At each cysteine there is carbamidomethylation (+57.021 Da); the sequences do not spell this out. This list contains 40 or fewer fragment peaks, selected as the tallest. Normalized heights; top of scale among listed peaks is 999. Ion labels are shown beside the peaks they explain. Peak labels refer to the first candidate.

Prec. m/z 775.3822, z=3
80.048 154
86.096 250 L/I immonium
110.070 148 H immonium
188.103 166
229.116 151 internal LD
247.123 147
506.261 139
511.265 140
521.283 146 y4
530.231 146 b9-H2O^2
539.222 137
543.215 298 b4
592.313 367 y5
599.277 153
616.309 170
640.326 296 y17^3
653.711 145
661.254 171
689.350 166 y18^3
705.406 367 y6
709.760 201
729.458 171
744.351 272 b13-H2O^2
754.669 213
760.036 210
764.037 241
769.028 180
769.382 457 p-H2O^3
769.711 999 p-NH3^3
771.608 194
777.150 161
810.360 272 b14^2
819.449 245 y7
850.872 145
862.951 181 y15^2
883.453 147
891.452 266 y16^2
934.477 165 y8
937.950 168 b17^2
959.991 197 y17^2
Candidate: EEFHGVEVQSLLDNIAAFQR with a sodium ion in place of a proton (+21.982 Da); the site is not settled (confidence 0.40)
Neutral mass: 2323.125 Da

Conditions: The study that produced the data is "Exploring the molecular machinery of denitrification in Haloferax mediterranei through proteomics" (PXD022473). The sample was sourced from Haloferax mediterranei ATCC 33500. Conditions of this sample: strain: R-4 (ATCC 33500); material: membrane fraction (detergent micelles); genotype: wild type; treatment: anaerobic with 50 mM nitrate (denitrifying); time: 6 days anaerobic incubation; medium: 20% salt water with 0.5% yeast extract; extract: Triton X-100 solubilised membrane proteins; method: reversed-phase peptide LC, positive ESI QTOF, Auto MS/MS. Enzyme: trypsin. MS2 fragmentation method: CID.